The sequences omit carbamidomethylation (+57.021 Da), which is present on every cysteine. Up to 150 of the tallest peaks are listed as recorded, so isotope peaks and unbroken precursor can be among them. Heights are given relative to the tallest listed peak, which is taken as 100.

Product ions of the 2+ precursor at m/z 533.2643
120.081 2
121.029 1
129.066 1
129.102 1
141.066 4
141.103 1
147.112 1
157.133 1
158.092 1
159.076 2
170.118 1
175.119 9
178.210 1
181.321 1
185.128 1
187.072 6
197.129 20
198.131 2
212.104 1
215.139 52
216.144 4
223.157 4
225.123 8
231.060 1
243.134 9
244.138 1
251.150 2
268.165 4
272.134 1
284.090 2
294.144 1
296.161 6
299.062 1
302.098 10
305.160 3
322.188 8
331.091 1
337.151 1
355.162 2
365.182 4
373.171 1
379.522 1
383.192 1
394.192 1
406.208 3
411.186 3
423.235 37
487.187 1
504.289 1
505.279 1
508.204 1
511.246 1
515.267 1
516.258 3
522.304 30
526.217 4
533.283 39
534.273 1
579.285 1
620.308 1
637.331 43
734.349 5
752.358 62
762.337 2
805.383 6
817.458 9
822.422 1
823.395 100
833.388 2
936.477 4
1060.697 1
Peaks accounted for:
175.12: y1+ +R
322.19: y2+ +F
423.24: y3+ +T
522.30: y4+ +V
637.33: y5+ +D
752.36: y6+ +D
823.40: y7+ +A
936.48: y8+ +L
243.13: b2+ +EL
158.09: y1-NH3+
305.16: y2-NH3+
406.21: y3-NH3+
504.29: y4-H2O+
505.28: y4-NH3+
620.31: y5-NH3+
734.35: y6-H2O+
805.38: y7-H2O+
225.12: b2-H2O+
296.16: b3-H2O+
411.19: b4-H2O+
526.22: b5-H2O+
215.14: a2+
157.13: internal-LA-CO
159.08: internal-AD-CO
185.13: internal-LA
187.07: internal-AD
231.06: internal-DD
302.10: internal-ADD
120.08: immonium F
216.14: a2+ isotope
244.14: b2+ isotope
Possible peptides:
1. ELADDVTFR - 99%
Formula: C46H72N12O17 | Matched intensity: 79% | Bond coverage: 8 of 8 | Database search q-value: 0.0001 | Protein: Transcription initiation factor TFIID subunit 6 (LOC113492730, A0A7E5VCY3) | Position in protein: 36-44 | Measured neutral mass: 1064.514 Da

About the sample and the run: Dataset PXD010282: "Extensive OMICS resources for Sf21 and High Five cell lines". The study covers Spodoptera frugiperda and Trichoplusia ni. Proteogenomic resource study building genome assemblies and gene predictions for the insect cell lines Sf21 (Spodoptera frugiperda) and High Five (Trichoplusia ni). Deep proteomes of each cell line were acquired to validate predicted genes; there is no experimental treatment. Experimental condition: strain: High Five; material: cells; extract: tryptic peptides, high pH reversed-phase prefractionated; method: MaxQuant Andromeda peak list, HCD FTMS. The protein sample was treated with trypsin for digestion. Peaks come from MaxQuant's processed lists, in which most multiply charged fragments are given as 1+.